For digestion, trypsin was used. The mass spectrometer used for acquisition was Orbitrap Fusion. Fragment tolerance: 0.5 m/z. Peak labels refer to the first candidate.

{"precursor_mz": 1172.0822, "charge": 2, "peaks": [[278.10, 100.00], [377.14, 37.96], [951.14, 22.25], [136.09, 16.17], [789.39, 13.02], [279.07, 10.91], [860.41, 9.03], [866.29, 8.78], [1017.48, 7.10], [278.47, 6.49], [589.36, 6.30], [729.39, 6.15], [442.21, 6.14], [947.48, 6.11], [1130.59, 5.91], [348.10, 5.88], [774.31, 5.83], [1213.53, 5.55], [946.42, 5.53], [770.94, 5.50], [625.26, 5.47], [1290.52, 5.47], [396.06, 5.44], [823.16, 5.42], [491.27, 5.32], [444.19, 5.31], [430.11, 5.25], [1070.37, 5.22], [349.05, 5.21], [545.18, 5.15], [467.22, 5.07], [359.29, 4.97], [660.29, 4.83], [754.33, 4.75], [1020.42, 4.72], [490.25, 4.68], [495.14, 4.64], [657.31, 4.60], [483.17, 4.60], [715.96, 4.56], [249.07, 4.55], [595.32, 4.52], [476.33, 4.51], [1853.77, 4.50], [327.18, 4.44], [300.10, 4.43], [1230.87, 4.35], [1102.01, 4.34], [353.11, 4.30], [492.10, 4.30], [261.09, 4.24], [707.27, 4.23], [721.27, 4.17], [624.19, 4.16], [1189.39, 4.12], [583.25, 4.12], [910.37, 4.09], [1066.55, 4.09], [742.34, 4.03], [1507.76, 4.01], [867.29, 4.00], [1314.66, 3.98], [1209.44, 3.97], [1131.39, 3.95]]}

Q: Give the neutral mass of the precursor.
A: (m/z − 1.00728) × 2 = 2342.150 Da.

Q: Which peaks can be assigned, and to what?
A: 261.09 -> b2-17; 278.10 -> b2; 359.29 -> b3-18; 377.14 -> b3; 476.33 -> y4; 490.25 -> b4; 589.36 -> y5; 657.31 -> b6-17; 660.29 -> y6; 789.39 -> y7; 860.41 -> y8; 1853.77 -> y16

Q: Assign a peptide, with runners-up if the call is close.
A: YNVIPSYFEQNQAEALDLTK - 99%

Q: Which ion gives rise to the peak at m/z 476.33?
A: The annotation at m/z 476.33 is y4, which stands for the last 4 residues (DLTK), charge 1+.

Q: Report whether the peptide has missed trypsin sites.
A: No missed sites.

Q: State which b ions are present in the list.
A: b2, b3 and b4.